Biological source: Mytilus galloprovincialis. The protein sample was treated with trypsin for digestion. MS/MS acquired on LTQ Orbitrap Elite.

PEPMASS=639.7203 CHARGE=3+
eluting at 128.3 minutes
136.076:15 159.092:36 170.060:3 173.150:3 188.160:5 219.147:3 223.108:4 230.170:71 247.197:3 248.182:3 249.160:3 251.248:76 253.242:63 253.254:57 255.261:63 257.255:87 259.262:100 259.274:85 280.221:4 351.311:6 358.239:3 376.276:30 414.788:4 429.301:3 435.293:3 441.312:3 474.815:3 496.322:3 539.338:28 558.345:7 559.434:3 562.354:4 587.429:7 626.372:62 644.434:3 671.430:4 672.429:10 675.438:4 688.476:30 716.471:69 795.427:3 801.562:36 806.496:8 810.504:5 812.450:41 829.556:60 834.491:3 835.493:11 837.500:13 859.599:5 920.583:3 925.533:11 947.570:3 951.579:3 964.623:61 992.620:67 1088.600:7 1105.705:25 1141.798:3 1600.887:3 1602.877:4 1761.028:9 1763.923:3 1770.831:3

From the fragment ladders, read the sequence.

For the precursor at m/z 639.7203 in charge state 3+, the neutral mass is 1916.139 Da.

y series, reading in from the C-terminus, initial value water plus a proton (19.018):
y1 376.276: +357.258 = K(+229.16)
y2 539.338: +163.062 = Y
y3 626.372: +87.034 = S
y4 812.450: +186.078 = W
y5 925.533: +113.083 = L/I
y6 1088.600: +163.067 = Y
How far from the last y ion to MH+? 828.55 = a stretch of undetermined residues

b ladder from the N-terminus, baseline proton = 1.007:
b1 587.429: +586.422 = K(+229.16) with the terminal +229.16
b2 716.471: +129.042 = E
b3 829.556: +113.085 = L/I
b4 992.620: +163.064 = Y
b5 1105.705: +113.085 = L/I

The peptide in the match is [+229.1629]-K[+229.1629]ELYIWSYK[+229.1629], at 1916.138 Da by calculation. The ladders do not distinguish L from I.

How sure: very strong
Fragment ions:
| m/z | ion |
|---|---|
| 136.076 | imm(Y) |
| 159.092 | imm(W) |
| 230.170 | tag ion |
| 376.276 | y_1 |
| 539.338 | y_2 |
| 559.434 | a_1 |
| 587.429 | b_1 |
| 626.372 | y_3 |
| 688.476 | a_2 |
| 716.471 | b_2 |
| 795.427 | y_4-17 |
| 801.562 | a_3 |
| 812.450 | y_4 |
| 829.556 | b_3 |
| 925.533 | y_5 |
| 964.623 | a_4 |
| 992.620 | b_4 |
| 1088.600 | y_6 |
| 1105.705 | b_5 |